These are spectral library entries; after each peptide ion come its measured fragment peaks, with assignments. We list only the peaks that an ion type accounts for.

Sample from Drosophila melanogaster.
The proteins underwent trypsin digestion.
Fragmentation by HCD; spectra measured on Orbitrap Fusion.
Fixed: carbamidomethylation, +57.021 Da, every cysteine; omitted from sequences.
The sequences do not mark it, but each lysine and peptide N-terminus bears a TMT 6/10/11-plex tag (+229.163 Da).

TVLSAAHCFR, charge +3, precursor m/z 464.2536
961.467 / 506 y8
848.382 / 2303 y7
830.371 / 277 y7-H2O
772.476 / 946 b6
761.350 / 1289 y6
701.439 / 2097 b5
690.313 / 2445 y5
683.427 / 951 b5-H2O
673.445 / 420 a5
630.401 / 4375 b4
619.276 / 3554 y4
612.391 / 3071 b4-H2O
602.406 / 479 a4
602.250 / 816 y4-NH3
543.370 / 3391 b3
515.374 / 637 a3
482.217 / 5268 y3
430.286 / 7880 b2
412.275 / 717 b2-H2O
402.291 / 1772 a2
369.134 / 431 int(AHC)
367.172 / 371 int(SAAH)
345.660 / 567 y5++
331.217 / 4211 b1
322.187 / 1417 y2
310.141 / 2834 y4++
308.106 / 586 int(CF)
305.160 / 391 y2-NH3
303.222 / 732 a1
298.096 / 1313 int(HC)
280.111 / 1302 int(CF-CO)
230.170 / 2232 cleaved tag
209.103 / 1049 int(AH)
181.108 / 363 int(AH-CO)
175.119 / 2961 y1
159.076 / 287 int(SA)
158.092 / 1022 y1-NH3
120.081 / 923 F immonium
112.087 / 488 R-NH3 immonium
110.071 / 9999 H immonium
Estimated confidence: 85%
Runners-up: TVISAAHCFR [15%]